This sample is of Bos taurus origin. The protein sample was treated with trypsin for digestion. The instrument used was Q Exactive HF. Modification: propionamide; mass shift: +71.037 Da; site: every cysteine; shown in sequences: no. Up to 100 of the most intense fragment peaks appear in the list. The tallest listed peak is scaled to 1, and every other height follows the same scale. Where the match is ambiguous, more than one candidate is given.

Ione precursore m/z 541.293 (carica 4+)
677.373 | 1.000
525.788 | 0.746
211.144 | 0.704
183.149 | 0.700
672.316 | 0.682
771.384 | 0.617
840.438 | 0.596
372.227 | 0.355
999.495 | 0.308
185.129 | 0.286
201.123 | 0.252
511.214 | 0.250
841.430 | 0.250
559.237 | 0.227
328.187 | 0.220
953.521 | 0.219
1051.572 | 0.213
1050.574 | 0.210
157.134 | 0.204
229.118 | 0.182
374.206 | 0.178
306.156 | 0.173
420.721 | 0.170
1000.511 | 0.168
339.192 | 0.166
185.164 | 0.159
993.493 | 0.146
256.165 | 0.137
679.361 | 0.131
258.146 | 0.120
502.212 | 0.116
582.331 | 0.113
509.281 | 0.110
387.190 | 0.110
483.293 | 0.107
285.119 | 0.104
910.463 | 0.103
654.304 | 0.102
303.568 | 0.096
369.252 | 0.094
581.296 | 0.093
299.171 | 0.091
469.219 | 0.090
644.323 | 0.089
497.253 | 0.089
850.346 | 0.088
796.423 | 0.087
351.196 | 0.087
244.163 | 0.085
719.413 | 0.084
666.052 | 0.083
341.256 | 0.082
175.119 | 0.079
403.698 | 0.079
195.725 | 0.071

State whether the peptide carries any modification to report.
No, none.

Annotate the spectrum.
y3 +PQK at 372.23 | y4 +H at 509.28 | y6 +PA at 677.37 | y6++ at 339.19 | y7 +Y at 840.44 | y7++ at 420.72 | y8 +L at 953.52 | y9 +P at 1050.57 | y9++ at 525.79 | y10++ +L at 582.33 | b2 +KE at 258.15 | b3 +E at 387.19 | b4 +D at 502.21 | b5 +G at 559.24 | b6 +I at 672.32 | b7 +V at 771.38 | b9 +LD at 999.50 | b6-H2O at 654.30 | a6 at 644.32 | internal LP-CO at 183.15 | internal LD-CO at 201.12 | internal LP at 211.14 | internal LD at 229.12 | internal PAH at 306.16 | internal VLD at 328.19 | internal PLY at 374.21 | internal YPAH at 469.22 | internal PLYPAH at 679.36 | y9 isotope at 1051.57

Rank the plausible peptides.
KEEDGIVLDLPLYPAHPQK (very strong, 99%)

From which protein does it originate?
Phenazine biosynthesis-like domain-containing protein (PBLD, Q2HJF4), residues 114 to 132.

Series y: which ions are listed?
y3, y4, y6, y7, y8, y9 and y10.

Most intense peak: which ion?
Peak at m/z 677.373, assigned y6: the last 6 residues (PAHPQK), charge 1+.